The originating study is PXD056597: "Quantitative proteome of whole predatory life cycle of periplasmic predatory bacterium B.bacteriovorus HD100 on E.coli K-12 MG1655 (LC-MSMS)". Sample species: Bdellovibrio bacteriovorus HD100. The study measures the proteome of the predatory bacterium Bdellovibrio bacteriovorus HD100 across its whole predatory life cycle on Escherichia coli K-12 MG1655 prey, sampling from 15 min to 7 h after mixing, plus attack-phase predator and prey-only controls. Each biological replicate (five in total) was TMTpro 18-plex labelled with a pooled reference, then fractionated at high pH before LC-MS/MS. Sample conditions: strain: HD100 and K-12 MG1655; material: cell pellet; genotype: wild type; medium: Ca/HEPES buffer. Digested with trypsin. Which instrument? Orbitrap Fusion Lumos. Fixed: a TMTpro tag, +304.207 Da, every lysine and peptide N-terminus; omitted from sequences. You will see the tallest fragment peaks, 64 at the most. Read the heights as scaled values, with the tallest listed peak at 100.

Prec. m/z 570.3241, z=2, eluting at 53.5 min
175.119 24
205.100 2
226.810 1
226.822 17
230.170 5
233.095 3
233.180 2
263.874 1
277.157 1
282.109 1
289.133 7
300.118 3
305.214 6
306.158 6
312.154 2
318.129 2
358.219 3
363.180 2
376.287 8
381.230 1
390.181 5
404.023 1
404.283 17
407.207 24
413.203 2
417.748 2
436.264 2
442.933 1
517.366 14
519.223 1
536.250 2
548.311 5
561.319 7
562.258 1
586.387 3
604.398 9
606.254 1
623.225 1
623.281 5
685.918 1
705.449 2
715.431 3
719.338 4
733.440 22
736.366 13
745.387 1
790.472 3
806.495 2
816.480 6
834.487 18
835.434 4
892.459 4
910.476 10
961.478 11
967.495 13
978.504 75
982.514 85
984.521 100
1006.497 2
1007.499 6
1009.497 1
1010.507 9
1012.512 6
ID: VLSETMR - 0.99
Elemental formula: C42[13C]7H87N11[15N]2O15S; Theoretical neutral mass: 1138.6341 Da; Mass error: -0.4 ppm; Bonds covered: 6 of 6; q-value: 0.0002; Protein's organism: Bdellovibrio bacteriovorus
Interpreted peaks: y(1) at 175.119; y(2)-NH3 at 289.133; internal-SET-H2O at 300.118; tag ion at 305.214; y(2) at 306.158; internal-SET at 318.129; a(1) at 376.287; y(3)-NH3 at 390.181; b(1) at 404.283; y(3) at 407.207; b(2) at 517.366; y(4)-NH3 at 519.223; y(4) at 536.250; p-H2O^2+ at 561.319; b(3)-H2O at 586.387; b(3) at 604.398; y(5)-NH3 at 606.254; y(5) at 623.281; a(4) at 705.449; b(4)-H2O at 715.431; y(6)-NH3 at 719.338; b(4) at 733.440; y(6) at 736.366; a(5) at 806.495; b(5)-H2O at 816.480; b(5) at 834.487